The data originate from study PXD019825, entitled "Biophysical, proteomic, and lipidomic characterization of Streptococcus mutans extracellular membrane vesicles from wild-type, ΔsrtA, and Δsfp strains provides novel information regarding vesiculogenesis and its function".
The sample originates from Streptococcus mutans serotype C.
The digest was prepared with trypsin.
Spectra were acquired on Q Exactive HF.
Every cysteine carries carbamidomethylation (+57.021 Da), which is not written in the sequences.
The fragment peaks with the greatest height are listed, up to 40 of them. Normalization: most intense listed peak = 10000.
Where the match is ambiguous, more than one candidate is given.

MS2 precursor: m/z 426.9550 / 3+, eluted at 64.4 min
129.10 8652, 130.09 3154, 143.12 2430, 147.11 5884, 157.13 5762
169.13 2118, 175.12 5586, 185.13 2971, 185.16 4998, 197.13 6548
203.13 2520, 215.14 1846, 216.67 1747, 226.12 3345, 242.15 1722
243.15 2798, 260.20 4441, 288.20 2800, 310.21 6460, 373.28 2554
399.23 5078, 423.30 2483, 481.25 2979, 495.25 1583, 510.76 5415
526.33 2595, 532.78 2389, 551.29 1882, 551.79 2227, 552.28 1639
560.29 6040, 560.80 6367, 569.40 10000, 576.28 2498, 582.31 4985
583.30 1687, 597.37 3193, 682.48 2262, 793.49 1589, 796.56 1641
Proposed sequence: LAGLNKIPVIIK (prob. 99%)
Modifications: none | Monoisotopic mass: 1277.8435 Da | Mass error: -0.3 ppm | Cleavages seen: 7 of 11 | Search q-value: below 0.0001 | Source protein: ParB/RepB/Spo0J family partition protein (IGS65_007605, A0AAX1K1B7) | Location: 70-81 | Organism: Streptococcus mutans | Precursor neutral mass: 1277.843 Da | Order taken from the database: L1-A2, L4-K6, P8-V9
Fragment ions: 129.10 is y1-H2O, 130.09 is y1-NH3, 147.11 is y1, 157.13 is a2, 185.13 is b2, 242.15 is b3, 260.20 is y2, 310.21 is int(IPV), 373.28 is y3, 423.30 is int(IPVI), 569.40 is y5, 597.37 is b6, 682.48 is y6